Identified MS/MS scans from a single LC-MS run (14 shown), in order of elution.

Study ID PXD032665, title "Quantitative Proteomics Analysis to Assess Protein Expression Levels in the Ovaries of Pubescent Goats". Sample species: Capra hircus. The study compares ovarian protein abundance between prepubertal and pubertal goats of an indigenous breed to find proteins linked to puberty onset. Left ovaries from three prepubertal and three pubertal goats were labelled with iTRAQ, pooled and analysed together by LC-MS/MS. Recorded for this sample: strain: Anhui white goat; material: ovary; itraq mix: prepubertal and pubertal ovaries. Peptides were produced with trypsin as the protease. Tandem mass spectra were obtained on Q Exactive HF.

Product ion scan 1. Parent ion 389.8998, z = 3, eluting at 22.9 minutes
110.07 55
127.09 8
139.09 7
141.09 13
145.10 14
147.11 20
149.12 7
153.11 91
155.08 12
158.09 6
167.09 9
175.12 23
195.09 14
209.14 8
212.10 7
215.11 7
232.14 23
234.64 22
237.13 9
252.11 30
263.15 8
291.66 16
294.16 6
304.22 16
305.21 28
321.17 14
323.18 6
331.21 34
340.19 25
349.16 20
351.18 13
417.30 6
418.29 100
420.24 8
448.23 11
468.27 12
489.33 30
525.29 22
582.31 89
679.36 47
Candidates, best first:
* (itraq8)-LAPGGHVGR (99%)
Mods: an iTRAQ 8-plex tag on the N-terminus
Marked peaks:
b1+	418.29
y6+	582.31
imm. H	110.07
y7+	679.36
y3+	331.21
b2+	489.33
internal GGH	252.11
y7++	340.19
y2+	232.14
y1+	175.12
y5+	525.29
y4++	234.64
internal PGGH	349.16
y6++	291.66
internal GH	195.09
internal GGHV	351.18
internal PG	155.08
y4+	468.27
internal PGGHV	448.23
internal HV	237.13
internal GH-CO	167.09
y5++	263.15
internal PG-CO	127.09
internal HV-CO	209.14
y2-NH3+	215.11
internal PGG	212.10
y1-NH3+	158.09
internal GHV	294.16

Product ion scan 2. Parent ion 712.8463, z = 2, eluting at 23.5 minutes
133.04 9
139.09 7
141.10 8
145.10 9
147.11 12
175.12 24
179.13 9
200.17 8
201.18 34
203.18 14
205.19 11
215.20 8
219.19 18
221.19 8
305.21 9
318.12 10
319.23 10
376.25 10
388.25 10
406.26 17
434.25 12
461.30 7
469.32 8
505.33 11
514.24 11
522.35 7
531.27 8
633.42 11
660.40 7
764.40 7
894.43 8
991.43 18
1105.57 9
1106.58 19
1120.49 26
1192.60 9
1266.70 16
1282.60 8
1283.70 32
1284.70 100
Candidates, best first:
* (itraq8)-EGGSVC(cam)PVC(cam)R (90%)
Mods: an iTRAQ 8-plex tag on the N-terminus, carbamidomethylation on C6 and carbamidomethylation on C9
Marked peaks:
y1+	175.12
y9+	991.43
a1+	406.26
b1+	434.25
y4-NH3+	514.24
y2-NH3+	318.12
tag ion	305.21
imm. C(cam)	133.04
b6+	894.43
y4+	531.27

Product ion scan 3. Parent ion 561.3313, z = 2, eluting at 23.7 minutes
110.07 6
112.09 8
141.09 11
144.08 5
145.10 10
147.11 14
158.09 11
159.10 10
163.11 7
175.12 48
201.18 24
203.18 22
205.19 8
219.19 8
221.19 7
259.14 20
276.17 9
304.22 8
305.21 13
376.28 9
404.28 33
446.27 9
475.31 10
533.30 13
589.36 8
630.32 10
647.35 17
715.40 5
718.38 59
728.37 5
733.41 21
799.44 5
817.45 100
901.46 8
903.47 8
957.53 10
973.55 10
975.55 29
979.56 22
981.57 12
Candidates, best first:
* (itraq8)-VANSGITR (99%)
Mods: an iTRAQ 8-plex tag on the N-terminus
Marked peaks:
y7+	718.38
y1+	175.12
b1+	404.28
b5+	733.41
y2-NH3+	259.14
y6+	647.35
y5+	533.30
y1-NH3+	158.09
b2+	475.31
y6-NH3+	630.32
a1+	376.28
y2+	276.17
y4+	446.27
b3+	589.36
imm. R-NH3	112.09
b5-H2O+	715.40

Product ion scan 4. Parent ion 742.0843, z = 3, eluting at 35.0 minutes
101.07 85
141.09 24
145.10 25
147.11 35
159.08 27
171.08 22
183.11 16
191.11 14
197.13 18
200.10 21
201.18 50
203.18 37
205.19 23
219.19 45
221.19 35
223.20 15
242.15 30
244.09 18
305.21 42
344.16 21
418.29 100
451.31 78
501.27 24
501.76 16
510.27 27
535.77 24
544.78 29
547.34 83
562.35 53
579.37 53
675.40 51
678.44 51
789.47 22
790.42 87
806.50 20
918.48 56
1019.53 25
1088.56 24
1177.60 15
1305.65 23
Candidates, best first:
* (itraq8)-LEQDQTSAQLQVQK(itraq8) (99%)
Mods: an iTRAQ 8-plex tag on the N-terminus and an iTRAQ 8-plex tag on K14
Marked peaks:
b1+	418.29
b4+	790.42
imm. Q	101.07
b2+	547.34
y1+	451.31
b5+	918.48
y2+	579.37
y2-NH3+	562.35
y3+	678.44
b3+	675.40
internal QL	242.15
internal SA	159.08
b6+	1019.53
b7-H2O+	1088.56
b9+	1305.65
y4-NH3+	789.47
internal AQ	200.10
y4+	806.50
internal QD	244.09
b8+	1177.60

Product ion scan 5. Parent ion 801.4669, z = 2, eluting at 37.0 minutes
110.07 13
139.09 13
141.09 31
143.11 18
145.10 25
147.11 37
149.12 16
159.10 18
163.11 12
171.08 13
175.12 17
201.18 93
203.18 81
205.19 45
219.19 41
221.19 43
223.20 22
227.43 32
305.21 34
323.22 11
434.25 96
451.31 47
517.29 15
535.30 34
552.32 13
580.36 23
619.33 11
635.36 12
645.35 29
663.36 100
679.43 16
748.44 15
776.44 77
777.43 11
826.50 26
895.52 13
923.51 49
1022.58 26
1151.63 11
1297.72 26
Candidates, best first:
* (itraq8)-ETQIFVEK(itraq8) (99%)
Mods: an iTRAQ 8-plex tag on the N-terminus and an iTRAQ 8-plex tag on K8
Marked peaks:
b3+	663.36
b1+	434.25
b4+	776.44
b5+	923.51
y1+	451.31
b2+	535.30
b3-H2O+	645.35
y4+	826.50
b6+	1022.58
y2+	580.36
y3+	679.43
b2-H2O+	517.29
a4+	748.44
a3+	635.36
b7+	1151.63

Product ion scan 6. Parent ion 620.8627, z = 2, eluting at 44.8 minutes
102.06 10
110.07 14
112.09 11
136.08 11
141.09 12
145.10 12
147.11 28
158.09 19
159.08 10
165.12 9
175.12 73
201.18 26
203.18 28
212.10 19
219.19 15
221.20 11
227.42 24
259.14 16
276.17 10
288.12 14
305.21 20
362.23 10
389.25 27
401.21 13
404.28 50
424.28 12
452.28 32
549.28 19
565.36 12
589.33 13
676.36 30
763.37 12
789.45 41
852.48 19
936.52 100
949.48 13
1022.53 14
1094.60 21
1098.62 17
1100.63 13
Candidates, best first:
* (itraq8)-FLSAELTR (99%)
Mods: an iTRAQ 8-plex tag on the N-terminus
Marked peaks:
y1+	175.12
y7+	789.45
b1+	452.28
y6+	676.36
y3+	389.25
y1-NH3+	158.09
b5+	852.48
y2-NH3+	259.14
internal SAE	288.12
y5+	589.33
b2+	565.36
a1+	424.28
imm. R-NH3	112.09
imm. E	102.06
y2+	276.17

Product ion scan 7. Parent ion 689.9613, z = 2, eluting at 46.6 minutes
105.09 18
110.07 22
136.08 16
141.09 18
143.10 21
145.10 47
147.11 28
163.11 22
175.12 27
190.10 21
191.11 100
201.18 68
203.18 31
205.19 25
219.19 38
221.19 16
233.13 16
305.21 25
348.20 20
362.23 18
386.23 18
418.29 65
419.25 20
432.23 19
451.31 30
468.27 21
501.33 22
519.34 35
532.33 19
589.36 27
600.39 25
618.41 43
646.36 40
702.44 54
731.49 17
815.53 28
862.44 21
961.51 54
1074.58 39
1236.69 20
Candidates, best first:
* (itraq8)-GGLGLILK(itraq8) (99%)
Mods: an iTRAQ 8-plex tag on the N-terminus and an iTRAQ 8-plex tag on K8
Marked peaks:
b5+	702.44
y1+	451.31
b6+	815.53
b4+	589.36
tag ion	305.21
b2+	419.25
b3+	532.33
b1+	362.23

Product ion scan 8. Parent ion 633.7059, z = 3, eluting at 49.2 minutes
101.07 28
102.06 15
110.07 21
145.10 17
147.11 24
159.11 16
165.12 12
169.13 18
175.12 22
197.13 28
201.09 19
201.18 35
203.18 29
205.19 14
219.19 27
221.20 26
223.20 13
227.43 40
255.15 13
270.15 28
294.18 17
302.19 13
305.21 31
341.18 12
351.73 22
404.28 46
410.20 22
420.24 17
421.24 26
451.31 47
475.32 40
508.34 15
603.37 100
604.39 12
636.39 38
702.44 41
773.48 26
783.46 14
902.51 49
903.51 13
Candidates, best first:
* (itraq8)-VAQVAEITFGQK(itraq8) (99%)
Mods: an iTRAQ 8-plex tag on the N-terminus and an iTRAQ 8-plex tag on K12
Marked peaks:
b3+	603.37
b6+	902.51
y1+	451.31
b1+	404.28
b4+	702.44
b2+	475.32
y3+	636.39
tag ion	305.21
imm. Q	101.07
b5+	773.48
imm. E	102.06
y4+	783.46

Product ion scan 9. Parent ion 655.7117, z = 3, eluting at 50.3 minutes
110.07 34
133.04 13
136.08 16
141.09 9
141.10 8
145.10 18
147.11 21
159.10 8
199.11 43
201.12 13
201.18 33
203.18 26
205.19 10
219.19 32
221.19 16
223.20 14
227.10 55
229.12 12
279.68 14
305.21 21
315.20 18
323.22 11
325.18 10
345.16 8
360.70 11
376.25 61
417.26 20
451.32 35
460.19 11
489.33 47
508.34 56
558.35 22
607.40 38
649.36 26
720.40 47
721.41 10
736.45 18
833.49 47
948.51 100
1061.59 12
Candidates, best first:
* (itraq8)-AIC(cam)ALDLAPEVGK(itraq8) (99%)
Mods: an iTRAQ 8-plex tag on the N-terminus, carbamidomethylation on C3 and an iTRAQ 8-plex tag on K13
Marked peaks:
b6+	948.51
b1+	376.25
y2+	508.34
internal PE	227.10
b5+	833.49
b4+	720.40
b2+	489.33
internal PE-CO	199.11
y3+	607.40
y1+	451.32
b3+	649.36
y5++	417.26
y4+	736.45
imm. C(cam)	133.04
internal LD-CO	201.12
internal LD	229.12
b7+	1061.59
internal C(cam)ALD	460.19

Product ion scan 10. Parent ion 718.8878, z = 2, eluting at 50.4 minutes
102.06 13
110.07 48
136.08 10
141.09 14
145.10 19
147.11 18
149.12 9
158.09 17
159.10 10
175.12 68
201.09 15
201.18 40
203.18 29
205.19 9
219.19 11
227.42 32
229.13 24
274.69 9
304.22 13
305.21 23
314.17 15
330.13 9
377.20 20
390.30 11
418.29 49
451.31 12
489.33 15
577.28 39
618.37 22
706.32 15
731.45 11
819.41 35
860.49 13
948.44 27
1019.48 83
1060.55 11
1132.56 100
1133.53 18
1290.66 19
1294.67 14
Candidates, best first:
* (itraq8)-IAEIEAEMAR (99%)
Mods: an iTRAQ 8-plex tag on the N-terminus
Marked peaks:
y9+	1019.48
y1+	175.12
b1+	418.29
y5+	577.28
y7+	819.41
y8+	948.44
y2-NH3+	229.13
tag ion	305.21
b3+	618.37
y3+	377.20
y1-NH3+	158.09
internal AE	201.09
y6+	706.32
internal AEI	314.17
b2+	489.33
imm. E	102.06
b5+	860.49
a1+	390.30
b4+	731.45
internal EAE	330.13

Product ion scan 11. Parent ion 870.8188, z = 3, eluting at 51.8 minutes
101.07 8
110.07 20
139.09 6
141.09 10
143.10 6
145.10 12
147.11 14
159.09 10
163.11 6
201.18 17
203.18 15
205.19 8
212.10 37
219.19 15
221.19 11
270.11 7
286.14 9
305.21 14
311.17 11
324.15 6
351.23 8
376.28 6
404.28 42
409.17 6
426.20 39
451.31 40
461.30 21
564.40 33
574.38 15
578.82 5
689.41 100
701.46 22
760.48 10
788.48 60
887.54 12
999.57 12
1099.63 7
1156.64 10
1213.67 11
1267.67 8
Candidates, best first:
* (itraq8)-VGIDVPNVDIQGPDWHLK(itraq8) (99%)
Mods: an iTRAQ 8-plex tag on the N-terminus and an iTRAQ 8-plex tag on K18
Marked peaks:
b4+	689.41
b5+	788.48
b1+	404.28
y1+	451.31
internal DVPN	426.20
internal PN	212.10
y2+	564.40
y3+	701.46
b2+	461.30
imm. H	110.07
b3+	574.38
y4+	887.54
b7+	999.57
b9+	1213.67
internal VPN	311.17
y7+	1156.64
a5+	760.48
imm. W	159.09
internal GID	286.14
imm. Q	101.07
y8-NH3+	1267.67
y3++	351.23
internal GPD	270.11
y6+	1099.63
internal WH	324.15
a1+	376.28
y7++	578.82

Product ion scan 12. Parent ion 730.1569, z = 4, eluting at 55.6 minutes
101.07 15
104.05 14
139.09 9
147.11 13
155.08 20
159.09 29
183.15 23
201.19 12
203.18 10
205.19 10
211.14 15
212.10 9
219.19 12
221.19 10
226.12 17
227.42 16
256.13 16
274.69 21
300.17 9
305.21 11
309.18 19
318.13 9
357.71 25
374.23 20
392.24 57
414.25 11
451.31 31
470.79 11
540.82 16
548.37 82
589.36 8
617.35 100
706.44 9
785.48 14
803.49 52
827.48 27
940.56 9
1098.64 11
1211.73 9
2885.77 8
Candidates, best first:
* (itraq8)-SPQPLLTGLMWAQQGTTPGTPK(itraq8) (90%)
Mods: an iTRAQ 8-plex tag on the N-terminus and an iTRAQ 8-plex tag on K22
Marked peaks:
b3+	617.35
y2+	548.37
b1+	392.24
y5+	803.49
y1+	451.31
imm. W	159.09
b5+	827.48
internal PL-CO	183.15
y2++	274.69
internal PG	155.08
internal PQ	226.12
internal TPG	256.13
imm. Q	101.07
internal PL	211.14
y5-H2O+	785.48
imm. M	104.05
b8+	1098.64
tag ion	305.21
b9+	1211.73
y4+	706.44
b6+	940.56
a3+	589.36

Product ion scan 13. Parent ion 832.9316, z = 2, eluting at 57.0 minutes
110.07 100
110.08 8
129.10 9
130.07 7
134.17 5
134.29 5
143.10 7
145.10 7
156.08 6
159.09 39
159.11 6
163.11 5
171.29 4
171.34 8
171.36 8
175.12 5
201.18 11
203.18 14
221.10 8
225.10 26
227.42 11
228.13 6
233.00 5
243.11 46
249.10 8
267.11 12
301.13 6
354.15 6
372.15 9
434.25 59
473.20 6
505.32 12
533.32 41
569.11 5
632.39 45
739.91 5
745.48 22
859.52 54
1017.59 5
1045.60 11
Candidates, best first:
* (itraq8)-EVVLNWFTEHS (99%)
Mods: an iTRAQ 8-plex tag on the N-terminus
Marked peaks:
imm. H	110.07
b1+	434.25
b5+	859.52
y2+	243.11
b3+	632.39
b2+	533.32
imm. W	159.09
y2-H2O+	225.10
b4+	745.48
a2+	505.32
internal EH	267.11
b6+	1045.60
y3+	372.15
internal EH-H2O	249.10
internal NW	301.13
internal LN	228.13
y4+	473.20
a6+	1017.59

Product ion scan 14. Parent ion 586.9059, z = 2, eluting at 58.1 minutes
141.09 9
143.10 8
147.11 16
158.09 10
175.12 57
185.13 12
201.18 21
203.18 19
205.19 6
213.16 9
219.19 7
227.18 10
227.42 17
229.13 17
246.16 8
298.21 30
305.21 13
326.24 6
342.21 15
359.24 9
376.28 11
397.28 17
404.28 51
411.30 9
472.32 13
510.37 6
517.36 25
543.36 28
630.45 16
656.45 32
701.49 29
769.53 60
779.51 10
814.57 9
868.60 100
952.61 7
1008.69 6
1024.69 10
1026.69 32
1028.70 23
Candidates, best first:
* (itraq8)-VLIALLAR (99%)
Mods: an iTRAQ 8-plex tag on the N-terminus
Marked peaks:
y7+	769.53
y1+	175.12
b1+	404.28
y6+	656.45
internal LIA	298.21
b4+	701.49
y5+	543.36
b2+	517.36
y2-NH3+	229.13
b3+	630.45
y3-NH3+	342.21
y4+	472.32
internal IA	185.13
a1+	376.28
y1-NH3+	158.09
internal LI	227.18
y3+	359.24
b5+	814.57
internal LIAL	411.30
y2+	246.16